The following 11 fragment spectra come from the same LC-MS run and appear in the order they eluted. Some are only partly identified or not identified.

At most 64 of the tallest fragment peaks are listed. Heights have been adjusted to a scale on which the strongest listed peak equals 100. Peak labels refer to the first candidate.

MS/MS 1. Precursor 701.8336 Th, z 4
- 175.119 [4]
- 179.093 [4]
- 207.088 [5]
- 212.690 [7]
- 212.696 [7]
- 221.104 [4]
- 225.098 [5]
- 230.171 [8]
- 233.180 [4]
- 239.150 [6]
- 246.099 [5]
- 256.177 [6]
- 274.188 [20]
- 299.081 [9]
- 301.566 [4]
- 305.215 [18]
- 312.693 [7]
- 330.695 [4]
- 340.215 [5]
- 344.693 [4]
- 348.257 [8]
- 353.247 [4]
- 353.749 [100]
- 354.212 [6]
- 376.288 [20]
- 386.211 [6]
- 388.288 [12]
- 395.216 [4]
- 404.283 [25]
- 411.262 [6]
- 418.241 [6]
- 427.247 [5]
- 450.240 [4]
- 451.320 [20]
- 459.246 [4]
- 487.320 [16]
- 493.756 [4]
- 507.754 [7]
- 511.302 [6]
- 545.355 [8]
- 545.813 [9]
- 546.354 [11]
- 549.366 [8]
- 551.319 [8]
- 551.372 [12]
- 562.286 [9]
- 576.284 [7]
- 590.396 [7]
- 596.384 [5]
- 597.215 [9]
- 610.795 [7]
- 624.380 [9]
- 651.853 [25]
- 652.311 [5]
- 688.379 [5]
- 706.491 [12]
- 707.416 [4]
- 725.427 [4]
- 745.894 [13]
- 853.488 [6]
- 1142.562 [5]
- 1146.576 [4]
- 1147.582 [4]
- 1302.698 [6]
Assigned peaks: 353.749 (y3^2); 404.283 (b1); 651.853 (y9-H3PO4^2); 376.288 (a1); 451.320 (y1); 305.215 (cleaved tag); 487.320 (b2-CH4SO); 745.894 (y11-H3PO4^2); 706.491 (y3); 299.081 (internal C[+58.0055]H); 545.813 (y7-H3PO4^2); 624.380 (b3-CH4SO); 551.319 (b2); 590.396 (y2-NH3); 853.488 (b5-CH4SO); 1302.698 (y9-H3PO4); 386.211 (b4-H2O^2); 256.177 (internal VR); 511.302 (y6^2); 411.262 (y4^2); 207.088 (internal HS-H2O); 225.098 (internal HS); 688.379 (b3); 652.311 (y8^2); 459.246 (b5^2); 725.427 (b4-CH4SO); 450.240 (b5-H2O^2); 344.693 (b3^2); 395.216 (b4^2)
Top hit: [+304.2071]-VM[+15.9949]HTQC[+58.0055]HSTPDS[+79.9663]AEDVRK[+304.2071] as its M+1 isotope, 0.90
Protein match: Alpha-2-HS-glycoprotein (Ahsg, P29699)

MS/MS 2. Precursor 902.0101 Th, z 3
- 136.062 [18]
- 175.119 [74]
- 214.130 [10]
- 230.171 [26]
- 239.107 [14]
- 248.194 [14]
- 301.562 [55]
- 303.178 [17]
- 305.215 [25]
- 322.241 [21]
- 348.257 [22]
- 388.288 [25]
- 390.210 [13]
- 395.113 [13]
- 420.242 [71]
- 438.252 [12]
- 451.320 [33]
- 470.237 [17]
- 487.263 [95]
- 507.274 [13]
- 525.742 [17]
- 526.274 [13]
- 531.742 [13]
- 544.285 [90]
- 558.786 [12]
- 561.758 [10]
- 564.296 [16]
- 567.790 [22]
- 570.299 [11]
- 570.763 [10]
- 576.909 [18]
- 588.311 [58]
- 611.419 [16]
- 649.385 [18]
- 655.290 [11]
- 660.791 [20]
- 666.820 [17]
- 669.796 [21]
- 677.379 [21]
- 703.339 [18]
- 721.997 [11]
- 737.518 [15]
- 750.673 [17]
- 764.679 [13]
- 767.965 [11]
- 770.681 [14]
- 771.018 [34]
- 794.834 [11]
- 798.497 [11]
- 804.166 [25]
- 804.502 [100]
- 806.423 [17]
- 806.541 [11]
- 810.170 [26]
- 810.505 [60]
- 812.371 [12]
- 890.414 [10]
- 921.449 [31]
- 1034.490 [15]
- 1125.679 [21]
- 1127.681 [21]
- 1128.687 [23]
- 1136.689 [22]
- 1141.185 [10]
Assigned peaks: -
Top hit: none found

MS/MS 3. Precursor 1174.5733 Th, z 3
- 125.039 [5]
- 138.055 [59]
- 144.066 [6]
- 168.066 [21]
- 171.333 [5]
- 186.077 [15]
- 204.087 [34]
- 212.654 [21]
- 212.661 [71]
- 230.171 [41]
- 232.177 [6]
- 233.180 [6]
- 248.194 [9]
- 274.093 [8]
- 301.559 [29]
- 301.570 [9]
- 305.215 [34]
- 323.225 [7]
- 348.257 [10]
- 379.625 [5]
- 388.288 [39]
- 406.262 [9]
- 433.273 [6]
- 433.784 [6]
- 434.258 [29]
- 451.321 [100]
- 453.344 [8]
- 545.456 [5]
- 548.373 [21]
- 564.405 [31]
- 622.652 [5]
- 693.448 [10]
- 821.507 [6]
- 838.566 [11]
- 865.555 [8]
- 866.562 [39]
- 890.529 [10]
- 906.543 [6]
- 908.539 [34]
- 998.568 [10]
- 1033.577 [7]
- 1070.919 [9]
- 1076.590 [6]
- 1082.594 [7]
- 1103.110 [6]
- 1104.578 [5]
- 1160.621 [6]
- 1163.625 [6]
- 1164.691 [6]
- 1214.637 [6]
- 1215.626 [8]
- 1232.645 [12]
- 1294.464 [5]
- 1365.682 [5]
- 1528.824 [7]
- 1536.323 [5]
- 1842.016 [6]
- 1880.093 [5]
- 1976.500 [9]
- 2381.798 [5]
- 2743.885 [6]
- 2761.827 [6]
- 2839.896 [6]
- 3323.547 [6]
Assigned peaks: 451.321 (y1); 866.562 (b2); 305.215 (cleaved tag); 908.539 (y5); 564.405 (y2); 434.258 (b1); 838.566 (a2); 998.568 (b11-H3PO4^2); 693.448 (y3); 890.529 (y5-H2O); 406.262 (a1); 1163.625 (y8-H3PO4); 906.543 (b9^2); 1164.691 (b5); 433.784 (b2^2); 821.507 (y4)
Top hit: (tmtpro)-EK(tmtpro)PNSGGTK(tmtpro)S(ph)DS(ph)AS(ph)DSQEIK(tmtpro), 0.80 / (tmtpro)-EK(tmtpro)PNSGGT(ph)K(tmtpro)SDS(ph)AS(ph)DSQEIK(tmtpro), 0.05
Too few site-determining ions to place the modification firmly.
Protein match: Glycylpeptide N-tetradecanoyltransferase 2 (Nmt2, O70311)

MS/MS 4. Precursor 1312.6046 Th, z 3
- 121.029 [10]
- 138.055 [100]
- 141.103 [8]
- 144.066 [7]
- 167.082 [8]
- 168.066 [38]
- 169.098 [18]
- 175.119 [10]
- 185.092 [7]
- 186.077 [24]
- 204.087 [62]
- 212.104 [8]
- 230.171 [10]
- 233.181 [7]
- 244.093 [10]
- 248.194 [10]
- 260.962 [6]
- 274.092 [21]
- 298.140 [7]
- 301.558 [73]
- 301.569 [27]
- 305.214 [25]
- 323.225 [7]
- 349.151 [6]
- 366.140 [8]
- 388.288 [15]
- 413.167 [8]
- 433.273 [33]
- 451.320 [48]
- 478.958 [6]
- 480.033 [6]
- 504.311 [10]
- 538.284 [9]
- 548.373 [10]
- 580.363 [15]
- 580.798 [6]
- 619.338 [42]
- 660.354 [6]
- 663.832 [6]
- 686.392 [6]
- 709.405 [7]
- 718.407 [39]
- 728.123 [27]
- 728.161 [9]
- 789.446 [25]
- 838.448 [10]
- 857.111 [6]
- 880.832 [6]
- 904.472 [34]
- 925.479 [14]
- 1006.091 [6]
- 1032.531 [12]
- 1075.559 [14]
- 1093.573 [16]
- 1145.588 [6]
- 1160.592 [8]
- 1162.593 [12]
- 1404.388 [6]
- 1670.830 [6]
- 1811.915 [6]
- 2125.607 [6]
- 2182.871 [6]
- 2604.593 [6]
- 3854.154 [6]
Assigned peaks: 451.320 (y1); 619.338 (b3); 718.407 (b4); 904.472 (b6); 433.273 (b1); 789.446 (b5); 305.214 (cleaved tag); 1093.573 (y7); 580.363 (y2); 925.479 (y5); 1075.559 (y7-H2O); 1032.531 (b7); 1162.593 (y8-H3PO4); 838.448 (y4); 504.311 (b2); 538.284 (y7-H2O^2); 1160.592 (b8); 709.405 (y3); 298.140 (internal PAE)
Top hit: (tmtpro)-QADVADQQTTELPAENGETENQS(ph)PASEEEK(tmtpro) as its M+2 isotope, 0.50 / (tmtpro)-QADVADQQT(ph)TELPAEN(deam)GETENQSPASEEEK(tmtpro) as its M+1 isotope, 0.30 / (tmtpro)-QADVADQQT(ph)TELPAENGETEN(deam)QSPASEEEK(tmtpro) as its M+1 isotope, 0.05
Protein match: Non-histone chromosomal protein HMG-14 (Hmgn1, P18608)

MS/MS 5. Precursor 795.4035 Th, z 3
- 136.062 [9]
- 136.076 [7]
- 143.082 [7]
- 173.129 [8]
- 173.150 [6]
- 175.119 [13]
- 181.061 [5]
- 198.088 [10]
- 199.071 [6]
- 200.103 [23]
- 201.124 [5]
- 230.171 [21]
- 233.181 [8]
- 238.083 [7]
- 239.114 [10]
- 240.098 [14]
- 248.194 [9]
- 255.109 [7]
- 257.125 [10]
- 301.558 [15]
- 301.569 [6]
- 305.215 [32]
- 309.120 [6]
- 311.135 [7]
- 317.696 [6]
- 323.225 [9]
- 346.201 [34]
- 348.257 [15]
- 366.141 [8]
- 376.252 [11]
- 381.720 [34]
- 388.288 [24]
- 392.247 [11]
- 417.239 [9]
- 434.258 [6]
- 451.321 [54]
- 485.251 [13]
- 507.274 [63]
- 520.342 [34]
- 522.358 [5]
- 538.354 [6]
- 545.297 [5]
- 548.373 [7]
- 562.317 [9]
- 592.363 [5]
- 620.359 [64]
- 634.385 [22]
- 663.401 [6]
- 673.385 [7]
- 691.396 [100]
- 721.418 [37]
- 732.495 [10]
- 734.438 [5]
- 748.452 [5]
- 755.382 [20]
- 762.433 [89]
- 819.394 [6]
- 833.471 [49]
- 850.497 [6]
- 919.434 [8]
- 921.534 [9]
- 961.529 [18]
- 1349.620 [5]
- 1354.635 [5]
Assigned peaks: 691.396 (b4); 762.433 (b5); 620.359 (b3); 507.274 (b2); 451.321 (y1); 833.471 (b6); 721.418 (y4-H3PO4); 520.342 (y2-H3PO4); 305.215 (cleaved tag); 200.103 (internal AQ); 634.385 (y3-H3PO4); 961.529 (b7); 392.247 (b1); 257.125 (internal QQ); 921.534 (y6-H3PO4); 173.129 (internal SL-CO); 673.385 (b4-H2O); 143.082 (internal AA); 317.696 (y3-H3PO4^2); 663.401 (a4); 819.394 (y4); 734.438 (a5); 592.363 (a3); 201.124 (internal SL)
Top hit: (tmtpro)-SDIAAAQQSGMSLSNS(ph)K(tmtpro) as its M+1 isotope, 0.95
Calculated monoisotopic mass: 2382.1747 Da
Protein match: Septin 8 (Septin8, B1AQZ0)

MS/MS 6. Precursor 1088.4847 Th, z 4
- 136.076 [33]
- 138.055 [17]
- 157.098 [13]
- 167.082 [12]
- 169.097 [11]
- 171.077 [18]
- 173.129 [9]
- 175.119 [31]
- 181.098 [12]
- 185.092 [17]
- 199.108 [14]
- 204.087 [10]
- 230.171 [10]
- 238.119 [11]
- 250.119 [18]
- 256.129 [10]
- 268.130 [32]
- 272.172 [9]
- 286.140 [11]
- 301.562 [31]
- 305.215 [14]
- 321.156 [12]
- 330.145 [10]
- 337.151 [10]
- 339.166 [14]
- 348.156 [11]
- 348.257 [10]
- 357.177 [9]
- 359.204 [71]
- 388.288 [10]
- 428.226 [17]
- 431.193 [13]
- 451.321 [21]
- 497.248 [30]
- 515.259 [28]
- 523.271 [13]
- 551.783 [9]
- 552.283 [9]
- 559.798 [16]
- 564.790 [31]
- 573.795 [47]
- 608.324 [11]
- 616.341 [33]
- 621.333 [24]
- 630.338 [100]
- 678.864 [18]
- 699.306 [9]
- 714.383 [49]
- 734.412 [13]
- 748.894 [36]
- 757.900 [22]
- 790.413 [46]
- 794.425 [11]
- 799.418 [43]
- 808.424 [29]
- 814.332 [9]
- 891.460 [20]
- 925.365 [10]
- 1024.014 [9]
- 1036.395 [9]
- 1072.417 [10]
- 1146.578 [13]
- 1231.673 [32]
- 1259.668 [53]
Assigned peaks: 630.338 (b9^2); 359.204 (y3); 1259.668 (b9); 714.383 (b11^2); 573.795 (b8^2); 799.418 (b13-H3PO4^2); 748.894 (b12-H2O^2); 136.076 (imm Y); 1231.673 (a9); 268.130 (internal TSP-H2O); 564.790 (b8-H2O^2); 175.119 (y1); 515.259 (y5-H3PO4); 621.333 (b9-H2O^2); 757.900 (b12^2); 891.460 (b15-H3PO4^2); 678.864 (b10^2); 185.092 (internal PS); 428.226 (y4-H2O); 199.108 (internal PT); 305.215 (cleaved tag); 734.412 (b4); 1146.578 (b8); 523.271 (b7^2); 157.098 (internal PS-CO); 181.098 (internal PT-H2O); 167.082 (internal PS-H2O); 238.119 (internal PAS-H2O); 169.097 (internal PA); 286.140 (internal TSP); 348.156 (internal PSY); 330.145 (internal PSY-H2O); 256.129 (internal PAS)
Top hit: (tmtpro)-SRGEHSSTLPAST(ph)PSYTSGTSPTSLSSLEEDSDS(ph)SPSR as its M+2 isotope, 0.30 / (tmtpro)-SRGEHSSTLPASTPSY(ph)TSGTSPTSLSSLEEDSDSS(ph)PSR as its M+2 isotope, 0.15 / (tmtpro)-SRGEHSSTLPASTPS(ph)YTSGTSPTSLSSLEEDSDS(ph)SPSR as its M+2 isotope, 0.15 / (tmtpro)-SRGEHSSTLPAS(ph)TPSYTSGTSPTSLSSLEEDSDS(ph)SPSR as its M+2 isotope, 0.10
Too few site-determining ions to place the modification firmly.

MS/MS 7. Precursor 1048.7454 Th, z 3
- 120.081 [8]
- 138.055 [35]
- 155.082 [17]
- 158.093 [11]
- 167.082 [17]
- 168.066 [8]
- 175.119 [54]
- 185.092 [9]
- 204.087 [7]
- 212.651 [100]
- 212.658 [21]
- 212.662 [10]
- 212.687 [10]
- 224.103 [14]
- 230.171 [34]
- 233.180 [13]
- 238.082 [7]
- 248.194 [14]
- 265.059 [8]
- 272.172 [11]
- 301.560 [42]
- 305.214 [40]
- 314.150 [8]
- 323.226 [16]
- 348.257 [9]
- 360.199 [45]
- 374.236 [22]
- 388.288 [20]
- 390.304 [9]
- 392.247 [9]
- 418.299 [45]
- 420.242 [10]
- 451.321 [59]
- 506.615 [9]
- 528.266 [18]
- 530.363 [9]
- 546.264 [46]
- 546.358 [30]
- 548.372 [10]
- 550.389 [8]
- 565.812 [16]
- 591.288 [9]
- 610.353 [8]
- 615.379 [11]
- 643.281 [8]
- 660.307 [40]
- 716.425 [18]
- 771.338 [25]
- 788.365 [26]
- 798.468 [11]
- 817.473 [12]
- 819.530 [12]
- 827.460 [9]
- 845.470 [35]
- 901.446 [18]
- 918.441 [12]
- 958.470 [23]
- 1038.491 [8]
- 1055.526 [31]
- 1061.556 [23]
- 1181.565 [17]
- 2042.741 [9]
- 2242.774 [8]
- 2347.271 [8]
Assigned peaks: 175.119 (y1); 546.264 (y5); 418.299 (b1); 360.199 (y3); 660.307 (y6); 305.214 (cleaved tag); 845.470 (b5-H3PO4); 1055.526 (y10); 546.358 (b2); 788.365 (y7); 771.338 (y7-NH3); 958.470 (y9); 901.446 (y8); 716.425 (b4-H3PO4); 528.266 (y10^2); 167.082 (internal PS-H2O); 155.082 (internal PG); 1181.565 (y12-H3PO4); 615.379 (b3-H3PO4); 158.093 (y1-NH3); 591.288 (y12-H3PO4^2); 390.304 (a1); 185.092 (internal PS); 1038.491 (y10-NH3); 265.059 (internal S(ph)P); 643.281 (y6-NH3); 120.081 (imm F)
Top hit: (tmtpro)-LQS(ph)TEFS(ph)PSGS(ph)EAGS(ph)PGLQNGEGQR, 0.30 / (tmtpro)-LQST(ph)EFS(ph)PSGS(ph)EAGS(ph)PGLQNGEGQR, 0.25 / (tmtpro)-LQS(ph)TEFS(ph)PS(ph)GSEAGS(ph)PGLQNGEGQR, 0.20 / (tmtpro)-LQST(ph)EFS(ph)PS(ph)GSEAGS(ph)PGLQNGEGQR, 0.15
Too few site-determining ions to place the modification firmly.
Protein match: Dematin (Dmtn, Q9WV69)

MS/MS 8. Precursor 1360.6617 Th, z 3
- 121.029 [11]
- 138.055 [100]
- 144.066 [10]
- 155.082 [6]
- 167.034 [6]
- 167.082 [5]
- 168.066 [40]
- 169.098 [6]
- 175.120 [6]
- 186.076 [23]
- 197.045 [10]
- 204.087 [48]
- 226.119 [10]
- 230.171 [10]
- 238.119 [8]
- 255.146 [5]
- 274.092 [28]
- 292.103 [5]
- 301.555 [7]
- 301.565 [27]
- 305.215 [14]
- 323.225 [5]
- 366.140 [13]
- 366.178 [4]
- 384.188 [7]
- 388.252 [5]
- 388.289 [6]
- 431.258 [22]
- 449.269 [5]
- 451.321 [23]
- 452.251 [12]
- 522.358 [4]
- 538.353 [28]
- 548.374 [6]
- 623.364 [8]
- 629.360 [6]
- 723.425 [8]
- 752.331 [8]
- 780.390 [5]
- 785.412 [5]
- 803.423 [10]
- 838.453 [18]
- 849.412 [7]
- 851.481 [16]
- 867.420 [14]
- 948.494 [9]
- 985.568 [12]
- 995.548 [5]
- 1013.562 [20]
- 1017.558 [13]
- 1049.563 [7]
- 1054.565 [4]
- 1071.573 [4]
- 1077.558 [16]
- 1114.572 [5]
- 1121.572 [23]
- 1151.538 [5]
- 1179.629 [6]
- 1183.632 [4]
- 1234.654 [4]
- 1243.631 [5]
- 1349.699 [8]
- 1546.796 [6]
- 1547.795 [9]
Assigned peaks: 1121.572 (y10); 431.258 (b2-H3PO4); 838.453 (y7); 305.215 (cleaved tag); 1547.795 (y14 M+1); 623.364 (y5); 752.331 (b5-H2O); 1546.796 (y14); 175.120 (y1); 255.146 (y4-NH3^2); 1151.538 (b9-H2O); 1234.654 (y11); 1071.573 (b9-H3PO4)
Top hit: [+304.2071]-GS[+79.9663]PGSIQGTPC[+58.0055]PGTQLGPQPAASPSQLPADQSPHTLR as its M+2 isotope, 0.40 / [+304.2071]-GSPGS[+79.9663]IQGTPC[+58.0055]PGTQLGPQPAASPSQLPADQSPHTLR as its M+2 isotope, 0.10
Too few site-determining ions to place the modification firmly.

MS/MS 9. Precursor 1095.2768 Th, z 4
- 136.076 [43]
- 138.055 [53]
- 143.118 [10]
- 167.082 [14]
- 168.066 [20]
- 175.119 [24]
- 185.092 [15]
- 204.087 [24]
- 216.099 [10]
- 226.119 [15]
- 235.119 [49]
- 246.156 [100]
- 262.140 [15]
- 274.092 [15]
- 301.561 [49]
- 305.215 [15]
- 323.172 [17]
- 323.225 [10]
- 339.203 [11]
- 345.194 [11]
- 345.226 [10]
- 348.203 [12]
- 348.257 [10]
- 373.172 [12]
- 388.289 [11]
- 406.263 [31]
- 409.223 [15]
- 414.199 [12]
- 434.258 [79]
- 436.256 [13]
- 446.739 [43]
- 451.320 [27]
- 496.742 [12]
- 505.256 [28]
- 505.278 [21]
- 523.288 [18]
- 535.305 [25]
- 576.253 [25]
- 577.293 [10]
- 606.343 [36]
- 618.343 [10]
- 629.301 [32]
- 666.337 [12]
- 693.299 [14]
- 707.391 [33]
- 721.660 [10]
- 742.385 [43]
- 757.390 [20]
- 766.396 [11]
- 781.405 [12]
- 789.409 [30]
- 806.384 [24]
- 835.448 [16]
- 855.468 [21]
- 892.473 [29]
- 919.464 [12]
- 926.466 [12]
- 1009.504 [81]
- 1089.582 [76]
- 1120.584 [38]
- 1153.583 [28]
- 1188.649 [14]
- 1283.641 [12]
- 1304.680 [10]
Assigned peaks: 246.156 (y2); 1009.504 (b7-H3PO4); 434.258 (b1); 1089.582 (y10-CH4SO); 742.385 (y7-CH4SO); 136.076 (imm Y); 629.301 (y6-CH4SO); 406.263 (a1); 789.409 (b5); 1153.583 (y10); 505.256 (b7-H3PO4^2); 175.119 (y1); 806.384 (y7); 855.468 (y8-CH4SO); 523.288 (internal PPQLS); 323.172 (internal PPQ); 305.215 (cleaved tag); 1188.649 (y11-CH4SO); 693.299 (y6); 436.256 (internal PPQL); 926.466 (b6); 919.464 (y8); 348.203 (internal PHI); 373.172 (internal GSLD); 666.337 (b10-H3PO4^2); 339.203 (internal PQL); 766.396 (b12-H3PO4^2); 577.293 (y10^2); 618.343 (b3); 216.099 (internal TGG)
Top hit: (tmtpro)-EPSGNHT(ph)PPQLSPSLSQSTYTTGGSLDVPHIIM(ox)QGDAR as its M+2 isotope, 0.90
Calculated monoisotopic mass: 4375.0752 Da
Protein match: Ankyrin repeat and sterile alpha motif domain-containing protein 1B (Anks1b, Q8BIZ1)

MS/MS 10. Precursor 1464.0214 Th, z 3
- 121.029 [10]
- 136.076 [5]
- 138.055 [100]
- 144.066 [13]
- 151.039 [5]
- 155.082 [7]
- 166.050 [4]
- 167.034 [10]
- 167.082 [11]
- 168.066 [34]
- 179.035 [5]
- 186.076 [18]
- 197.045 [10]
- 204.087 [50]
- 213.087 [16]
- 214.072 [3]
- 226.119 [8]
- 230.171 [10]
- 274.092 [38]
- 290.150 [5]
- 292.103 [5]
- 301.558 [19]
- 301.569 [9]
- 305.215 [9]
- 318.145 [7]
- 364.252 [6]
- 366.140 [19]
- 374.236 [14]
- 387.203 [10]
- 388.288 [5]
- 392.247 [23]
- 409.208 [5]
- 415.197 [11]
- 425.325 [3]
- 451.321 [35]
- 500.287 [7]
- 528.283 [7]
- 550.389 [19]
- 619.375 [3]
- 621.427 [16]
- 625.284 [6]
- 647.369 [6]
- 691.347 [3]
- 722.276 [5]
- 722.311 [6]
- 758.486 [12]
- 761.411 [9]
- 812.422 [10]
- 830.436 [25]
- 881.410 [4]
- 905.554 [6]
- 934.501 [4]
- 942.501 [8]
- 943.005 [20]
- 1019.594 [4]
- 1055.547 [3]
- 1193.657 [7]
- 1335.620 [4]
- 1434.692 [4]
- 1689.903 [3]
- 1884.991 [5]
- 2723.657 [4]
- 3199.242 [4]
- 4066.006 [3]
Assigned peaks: 451.321 (y1); 830.436 (b6-H3PO4); 392.247 (b1); 943.005 (y14^2 M+1); 550.389 (y2); 621.427 (y3); 758.486 (y4); 415.197 (internal PPGY); 305.215 (cleaved tag); 761.411 (b5); 942.501 (y14^2); 1193.657 (y8); 318.145 (internal PGY); 528.283 (internal PPGYI); 647.369 (b4); 905.554 (y5); 364.252 (a1); 136.076 (imm Y); 1019.594 (y6); 1055.547 (b8-H3PO4); 691.347 (internal PPGYIY); 1689.903 (y12); 619.375 (a4)
Top hit: (tmtpro)-SPSANS(ph)PQSSAVS(ph)PTPDITSEPPGYIYSSNFHAVK(tmtpro) as its M+2 isotope, 0.35 / (tmtpro)-SPSANS(ph)PQSSAVSPT(ph)PDITSEPPGYIYSSNFHAVK(tmtpro) as its M+2 isotope, 0.20 / (tmtpro)-SPSANS(ph)PQSS(ph)AVSPTPDITSEPPGYIYSSNFHAVK(tmtpro) as its M+2 isotope, 0.10 / (tmtpro)-SPSANS(ph)PQSSAVSPTPDITS(ph)EPPGYIYSSNFHAVK(tmtpro) as its M+2 isotope, 0.10
Too few site-determining ions to place the modification firmly.

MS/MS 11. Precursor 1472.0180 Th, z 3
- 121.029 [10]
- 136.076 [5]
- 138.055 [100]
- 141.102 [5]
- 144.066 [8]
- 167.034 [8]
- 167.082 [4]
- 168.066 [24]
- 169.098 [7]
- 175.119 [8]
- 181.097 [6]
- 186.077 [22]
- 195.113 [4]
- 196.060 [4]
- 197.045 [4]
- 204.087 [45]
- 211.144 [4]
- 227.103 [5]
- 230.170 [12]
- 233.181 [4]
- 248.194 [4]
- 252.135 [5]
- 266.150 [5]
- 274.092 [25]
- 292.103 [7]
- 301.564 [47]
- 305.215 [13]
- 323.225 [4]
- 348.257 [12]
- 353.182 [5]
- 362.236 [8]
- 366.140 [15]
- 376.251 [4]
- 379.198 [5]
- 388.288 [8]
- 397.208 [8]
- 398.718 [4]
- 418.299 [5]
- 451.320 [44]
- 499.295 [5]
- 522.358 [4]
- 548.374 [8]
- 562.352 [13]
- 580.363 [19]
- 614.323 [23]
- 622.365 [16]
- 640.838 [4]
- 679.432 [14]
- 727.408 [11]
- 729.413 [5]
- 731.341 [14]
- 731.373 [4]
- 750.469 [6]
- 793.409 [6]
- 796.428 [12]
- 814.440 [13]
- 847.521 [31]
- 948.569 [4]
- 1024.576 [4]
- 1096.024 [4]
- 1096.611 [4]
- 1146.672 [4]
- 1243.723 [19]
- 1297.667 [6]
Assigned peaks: 451.320 (y1); 847.521 (y5); 614.323 (b3); 580.363 (y2); 1243.723 (y9); 622.365 (y9^2); 679.432 (y3); 562.352 (y2-H2O); 814.440 (b5); 305.215 (cleaved tag); 796.428 (b5-H2O); 727.408 (b4); 397.208 (internal PPTT); 362.236 (b1); 750.469 (y4); 1297.667 (b10); 136.076 (imm Y); 499.295 (b2); 948.569 (y6); 1146.672 (y8); 398.718 (b5-H2O^2); 1024.576 (b7)
Top hit: (tmtpro)-GHDLSPLASDILTNTS(ph)GS(ph)MDEGDDYLPPTTPAVEK(tmtpro) as its M+2 isotope, 0.10 / (tmtpro)-GHDLSPLASDILTNTSGS(ph)MDEGDDY(ph)LPPTTPAVEK(tmtpro) as its M+2 isotope, 0.10 / (tmtpro)-GHDLSPLASDILTNTS(ph)GSMDEGDDY(ph)LPPTTPAVEK(tmtpro) as its M+2 isotope, 0.10 / (tmtpro)-GHDLSPLASDILT(ph)NTS(ph)GSMDEGDDYLPPTTPAVEK(tmtpro) as its M+2 isotope, 0.10
Too few site-determining ions to place the modification firmly.

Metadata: Source species: Mus musculus. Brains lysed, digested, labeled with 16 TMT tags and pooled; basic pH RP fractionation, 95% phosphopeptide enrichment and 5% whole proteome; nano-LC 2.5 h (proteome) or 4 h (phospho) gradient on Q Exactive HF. Conditions of this sample: material: brain. Digest: trypsin. Fragment spectra were generated by HCD and measured on Q Exactive HF.